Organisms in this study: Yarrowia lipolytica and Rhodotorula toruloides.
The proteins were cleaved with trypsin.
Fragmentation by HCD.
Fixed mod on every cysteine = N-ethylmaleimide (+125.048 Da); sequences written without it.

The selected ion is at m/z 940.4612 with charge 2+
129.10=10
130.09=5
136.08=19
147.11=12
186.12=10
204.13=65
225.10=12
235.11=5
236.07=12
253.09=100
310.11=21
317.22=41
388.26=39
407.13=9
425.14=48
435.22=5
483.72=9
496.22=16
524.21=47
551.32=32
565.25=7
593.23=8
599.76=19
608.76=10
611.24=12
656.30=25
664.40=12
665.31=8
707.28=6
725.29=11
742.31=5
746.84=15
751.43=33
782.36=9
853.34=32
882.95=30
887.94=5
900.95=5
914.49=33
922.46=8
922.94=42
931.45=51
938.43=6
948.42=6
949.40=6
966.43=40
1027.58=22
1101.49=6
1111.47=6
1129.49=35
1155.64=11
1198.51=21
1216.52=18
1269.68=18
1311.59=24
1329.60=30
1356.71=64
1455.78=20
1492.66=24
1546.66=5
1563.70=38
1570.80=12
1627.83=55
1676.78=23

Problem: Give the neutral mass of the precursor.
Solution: 1878.908 Da, where the mass equals 2 times (m/z − 1.00728).

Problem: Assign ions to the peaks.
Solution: 147.11 (y1 +K); 204.13 (y2 +G); 317.22 (y3 +I); 388.26 (y4 +A); 551.32 (y5 +Y); 664.40 (y6 +L); 751.43 (y7 +S); 914.49 (y8 +Y); 1027.58 (y9 +L); 1155.64 (y10 +Q); 1269.68 (y11 +N); 1356.71 (y12 +S); 1455.78 (y13 +V); 1570.80 (y14 +D); 1627.83 (y15 +G); 882.95 (y16 2+ +H); 253.09 (b2 +DH); 310.11 (b3 +G); 425.14 (b4 +D); 524.21 (b5 +V); 611.24 (b6 +S); 725.29 (b7 +N); 853.34 (b8 +Q); 966.43 (b9 +L); 483.72 (b9 2+); 1129.49 (b10 +Y); 565.25 (b10 2+); 1216.52 (b11 +S); 608.76 (b11 2+); 1329.60 (b12 +L); 665.31 (b12 2+); 1492.66 (b13 +Y); 746.84 (b13 2+); 1563.70 (b14 +A); 782.36 (b14 2+); 1676.78 (b15 +I); 129.10 (y1-H2O); 130.09 (y1-NH3); 186.12 (y2-H2O); 407.13 (b4-H2O); 593.23 (b6-H2O); 707.28 (b7-H2O); 948.42 (b9-H2O); 949.40 (b9-NH3); 1111.47 (b10-H2O); 1198.51 (b11-H2O); 599.76 (b11-H2O 2+); 1311.59 (b12-H2O); 656.30 (b12-H2O 2+); 1546.66 (b14-NH3); 225.10 (a2); 496.22 (a5); 938.43 (a9); 1101.49 (a10); 931.45 (parent-H2O 2+); 235.11 (internal YA); 435.22 (internal SLYA); 136.08 (immonium Y)

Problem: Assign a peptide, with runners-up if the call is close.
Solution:
1) DHGDVSNQLYSLYAIGK | 99%